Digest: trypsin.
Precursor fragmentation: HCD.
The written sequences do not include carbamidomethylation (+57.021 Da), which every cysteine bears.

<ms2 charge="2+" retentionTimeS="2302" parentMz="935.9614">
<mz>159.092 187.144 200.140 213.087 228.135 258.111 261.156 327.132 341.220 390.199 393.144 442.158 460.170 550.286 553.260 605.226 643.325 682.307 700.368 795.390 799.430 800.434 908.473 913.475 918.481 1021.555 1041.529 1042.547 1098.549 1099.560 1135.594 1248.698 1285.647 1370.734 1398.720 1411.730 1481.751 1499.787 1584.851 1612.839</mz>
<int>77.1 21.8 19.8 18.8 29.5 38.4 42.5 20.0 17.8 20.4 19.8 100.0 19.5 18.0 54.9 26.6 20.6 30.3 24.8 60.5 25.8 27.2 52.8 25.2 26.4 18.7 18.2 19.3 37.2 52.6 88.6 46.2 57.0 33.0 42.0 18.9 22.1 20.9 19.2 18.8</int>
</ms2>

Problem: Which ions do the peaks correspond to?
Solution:
- internal IN-CO, 200.140
- b(2)-H2O, 213.087
- internal IN, 228.135
- y(2), 261.156
- b(3)-H2O, 327.132
- internal INI, 341.220
- y(3), 390.199
- internal NDY, 393.144
- b(4)-H2O, 442.158
- b(4), 460.170
- y(4), 553.260
- b(5)-H2O, 605.226
- y(5), 682.307
- y(6), 795.390
- y(7), 908.473
- y(8), 1021.555
- y(9), 1135.594
- y(10), 1248.698
- y(11), 1411.730

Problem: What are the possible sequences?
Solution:
#1 ETNDYINIILEYENK 99%

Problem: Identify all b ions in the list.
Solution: b4.

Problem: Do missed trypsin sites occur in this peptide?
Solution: None present.

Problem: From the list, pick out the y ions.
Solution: y2, y3, y4, y5, y6, y7, y8, y9, y10 and y11.

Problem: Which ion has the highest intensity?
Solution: It is b(4)-H2O at m/z 442.158: the first 4 residues (ETND), charge 1+ after loss of water.